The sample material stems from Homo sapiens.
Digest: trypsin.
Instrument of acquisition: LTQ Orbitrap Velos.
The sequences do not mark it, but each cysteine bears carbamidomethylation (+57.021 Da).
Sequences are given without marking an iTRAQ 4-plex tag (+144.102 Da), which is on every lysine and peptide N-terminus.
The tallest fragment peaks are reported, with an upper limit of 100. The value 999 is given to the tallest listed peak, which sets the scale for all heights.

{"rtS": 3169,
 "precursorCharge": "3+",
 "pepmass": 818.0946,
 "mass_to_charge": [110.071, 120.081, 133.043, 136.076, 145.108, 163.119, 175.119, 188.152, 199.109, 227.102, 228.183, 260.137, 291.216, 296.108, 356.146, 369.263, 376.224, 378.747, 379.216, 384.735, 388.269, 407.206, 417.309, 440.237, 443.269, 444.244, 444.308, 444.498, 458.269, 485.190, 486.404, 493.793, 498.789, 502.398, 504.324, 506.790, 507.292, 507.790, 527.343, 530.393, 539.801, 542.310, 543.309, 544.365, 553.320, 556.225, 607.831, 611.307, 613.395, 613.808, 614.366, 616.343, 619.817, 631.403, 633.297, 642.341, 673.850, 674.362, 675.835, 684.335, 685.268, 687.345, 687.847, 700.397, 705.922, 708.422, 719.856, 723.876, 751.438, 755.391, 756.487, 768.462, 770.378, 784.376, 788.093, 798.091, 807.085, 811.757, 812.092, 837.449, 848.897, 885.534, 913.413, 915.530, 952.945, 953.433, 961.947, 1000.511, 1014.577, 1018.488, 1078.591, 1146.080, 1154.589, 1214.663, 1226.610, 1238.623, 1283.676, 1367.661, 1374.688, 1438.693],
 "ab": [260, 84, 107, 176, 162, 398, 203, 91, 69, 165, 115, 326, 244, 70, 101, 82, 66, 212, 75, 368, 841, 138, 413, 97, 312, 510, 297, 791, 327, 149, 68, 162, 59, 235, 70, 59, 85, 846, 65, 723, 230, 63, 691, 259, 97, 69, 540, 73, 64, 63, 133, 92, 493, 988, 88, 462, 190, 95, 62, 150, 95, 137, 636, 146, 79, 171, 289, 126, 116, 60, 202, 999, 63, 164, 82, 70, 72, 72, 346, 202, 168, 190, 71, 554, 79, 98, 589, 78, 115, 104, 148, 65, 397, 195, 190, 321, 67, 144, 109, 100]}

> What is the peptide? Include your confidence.
KLPEEEAECYFHSRPK
P(correct): 99%

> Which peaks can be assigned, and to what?
110.071 -> imm H, 120.081 -> imm F, 133.043 -> imm C(cam), 136.076 -> imm Y, 145.108 -> whole tag, 199.109 -> internal-PE-CO, 227.102 -> internal-PE, 291.216 -> y1+, 356.146 -> internal-PEE, 376.224 -> y5-NH3++, 378.747 -> b4++, 384.735 -> y5++, 388.269 -> y2+, 417.309 -> b1+, 443.269 -> b5++, 458.269 -> y6++, 485.190 -> internal-PEEE, 498.789 -> b6-H2O++, 502.398 -> a2+, 507.790 -> b6++, 527.343 -> y3-NH3+, 530.393 -> b2+, 539.801 -> y7++, 543.309 -> b7++, 544.365 -> y3+, 556.225 -> internal-PEEEA, 607.831 -> b8++, 611.307 -> y8-NH3++, 613.395 -> y4-H2O+, 619.817 -> y8++, 631.403 -> y4+, 684.335 -> y9++, 685.268 -> internal-PEEEAE, 687.847 -> b9++, 719.856 -> y10++, 751.438 -> y5-NH3+, 756.487 -> b4+, 768.462 -> y5+, 784.376 -> y11++, 812.092 -> p-H2O+++, 848.897 -> y12++, 885.534 -> b5+, 913.413 -> y13++, 915.530 -> y6+, 952.945 -> y14-H2O++, 953.433 -> y14-NH3++, 961.947 -> y14++, 1014.577 -> b6+, 1018.488 -> y15++, 1078.591 -> y7+, 1214.663 -> b8+, 1238.623 -> y8+, 1367.661 -> y9+, 1374.688 -> b9+, 1438.693 -> y10+

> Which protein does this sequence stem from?
Pyridoxine-5'-phosphate oxidase (PNPO, Q9NVS9), residues 148 to 163.

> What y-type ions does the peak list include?
y1, y2, y3, y4, y5, y6, y7, y8, y9, y10, y11, y12, y13, y14 and y15.

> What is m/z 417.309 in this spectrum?
The signal at m/z 417.309 corresponds to b1+, namely the first residue (K), charge 1+.

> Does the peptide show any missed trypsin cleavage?
1 altogether: after K1.